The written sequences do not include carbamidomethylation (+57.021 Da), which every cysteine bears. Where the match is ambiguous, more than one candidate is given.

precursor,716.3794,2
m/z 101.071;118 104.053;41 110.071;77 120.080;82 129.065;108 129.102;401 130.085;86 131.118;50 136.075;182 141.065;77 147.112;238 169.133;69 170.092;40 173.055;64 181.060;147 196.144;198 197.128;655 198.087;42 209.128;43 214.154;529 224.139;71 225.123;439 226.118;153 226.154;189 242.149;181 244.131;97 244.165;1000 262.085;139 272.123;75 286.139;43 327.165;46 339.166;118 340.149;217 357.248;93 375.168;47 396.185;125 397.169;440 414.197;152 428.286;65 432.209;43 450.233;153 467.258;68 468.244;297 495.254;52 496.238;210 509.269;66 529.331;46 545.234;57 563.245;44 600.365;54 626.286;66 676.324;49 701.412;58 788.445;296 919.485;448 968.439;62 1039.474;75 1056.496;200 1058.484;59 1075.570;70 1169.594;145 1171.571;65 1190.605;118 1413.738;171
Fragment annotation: 101.071 [a1]; 104.053 [immonium M]; 129.102 [y1-H2O]; 130.085 [y1-NH3]; 147.112 [y1]; 173.055 [DG internal]; 214.154 [a2]; 224.139 [b2-H2O]; 225.123 [b2-NH3]; 226.154 [y2-H2O]; 242.149 [b2]; 244.165 [y2]; 272.123 [DGV internal]; 286.139 [LDG internal]; 339.166 [b3-H2O]; 340.149 [b3-NH3]; 357.248 [y3]; 375.168 [GVMS internal]; 396.185 [b4-H2O]; 397.169 [b4-NH3]; 414.197 [b4]; 428.286 [y4]; 495.254 [b5-H2O]; 496.238 [b5-NH3]; 529.331 [y5]; 600.365 [y6]; 626.286 [b6-H2O]; 701.412 [y7]; 788.445 [y8]; 919.485 [y9]; 1058.484 [b11-NH3]; 1075.570 [y11]; 1171.571 [b12-NH3]; 1190.605 [y12]
Possible sequences:
* QLDGVMSTATALPK, 99%
Monoisotopic mass: 1430.7439 Da
Error: +0.2 ppm
Intensity explained: 63%
Backbone bonds with an ion: 12 of 13
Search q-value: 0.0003
Order not shown by the fragments: Q1-L2

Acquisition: Proteolytic enzyme: trypsin. Measured on Q Exactive. Fragment m/z values are singly charged equivalents where a charge could be assigned, and as recorded otherwise.